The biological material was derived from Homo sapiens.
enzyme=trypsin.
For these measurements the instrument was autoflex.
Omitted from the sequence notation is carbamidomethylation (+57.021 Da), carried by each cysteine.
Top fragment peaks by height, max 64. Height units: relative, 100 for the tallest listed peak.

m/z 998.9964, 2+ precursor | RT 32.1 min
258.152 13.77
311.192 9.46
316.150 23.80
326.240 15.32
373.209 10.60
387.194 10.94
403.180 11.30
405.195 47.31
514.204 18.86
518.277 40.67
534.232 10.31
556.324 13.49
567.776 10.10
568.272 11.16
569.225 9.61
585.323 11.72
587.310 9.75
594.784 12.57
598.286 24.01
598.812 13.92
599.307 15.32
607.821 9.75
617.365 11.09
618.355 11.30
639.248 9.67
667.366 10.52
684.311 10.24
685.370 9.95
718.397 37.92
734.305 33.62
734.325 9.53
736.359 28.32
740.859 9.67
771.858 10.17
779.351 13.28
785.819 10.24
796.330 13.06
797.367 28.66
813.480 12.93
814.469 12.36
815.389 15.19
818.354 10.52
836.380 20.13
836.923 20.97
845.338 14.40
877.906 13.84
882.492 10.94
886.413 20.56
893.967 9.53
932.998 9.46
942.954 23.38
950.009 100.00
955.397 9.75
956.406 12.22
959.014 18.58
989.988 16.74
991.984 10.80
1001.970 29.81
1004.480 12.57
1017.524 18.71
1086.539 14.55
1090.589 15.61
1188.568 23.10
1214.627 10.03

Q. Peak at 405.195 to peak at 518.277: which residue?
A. Measured gap 113.082 versus residue mass 113.084: a match to leucine or isoleucine (L/I).

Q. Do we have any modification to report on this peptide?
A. Reportable modification: yes; phosphorylation on S8.

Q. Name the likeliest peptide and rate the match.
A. IIVEETKS[+79.9663]NGQTVIEEK 0.99

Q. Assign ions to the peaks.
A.
| m/z | ion |
|---|---|
| 326.240 | b3 |
| 387.194 | y3-H2O |
| 405.195 | y3 |
| 518.277 | y4 |
| 607.821 | y11-H3PO4^2 |
| 667.366 | b6-H2O |
| 685.370 | b6 |
| 718.397 | y6 |
| 771.858 | y13^2 |
| 813.480 | b7 |
| 836.380 | y14^2 |
| 836.923 | y15-H3PO4^2 |
| 882.492 | b8-H3PO4 |
| 950.009 | parent-H3PO4^2 |
| 989.988 | parent-H2O^2 |
| 1017.524 | y9 |
| 1086.539 | y10-H3PO4 |
| 1214.627 | y11-H3PO4 |

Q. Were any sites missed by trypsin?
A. Missed sites: 1, after K7.